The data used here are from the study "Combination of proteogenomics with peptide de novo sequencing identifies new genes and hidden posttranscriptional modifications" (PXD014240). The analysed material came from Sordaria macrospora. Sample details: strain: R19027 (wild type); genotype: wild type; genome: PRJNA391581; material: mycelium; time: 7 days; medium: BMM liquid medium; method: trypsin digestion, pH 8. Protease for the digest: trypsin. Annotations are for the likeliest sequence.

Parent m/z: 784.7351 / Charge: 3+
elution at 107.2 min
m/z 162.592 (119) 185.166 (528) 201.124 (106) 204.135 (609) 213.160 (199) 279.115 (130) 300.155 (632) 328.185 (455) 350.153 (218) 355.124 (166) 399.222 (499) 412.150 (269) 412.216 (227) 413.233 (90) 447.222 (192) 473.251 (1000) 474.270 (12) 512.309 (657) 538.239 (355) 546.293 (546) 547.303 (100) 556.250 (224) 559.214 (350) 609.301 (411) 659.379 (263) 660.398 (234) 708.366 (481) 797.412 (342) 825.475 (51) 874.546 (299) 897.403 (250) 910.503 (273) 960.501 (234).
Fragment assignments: y2 +GK 204.135, y3 +C(triox) 355.124, y4 +G 412.150, y5 +F 559.214, y9 897.403, b2 +VL 213.160, b3 +D 328.185, b4 +A 399.222, b5 +L 512.309, b6 +F 659.379, a2 185.166, int. TV 201.124, int. LDA 300.155, int. PSVQ 412.216, int. DALF 447.222
Rank 1: VLDALFPSVQGGTVAIPGAFGC(triox)GK
Estimated probability: 0.40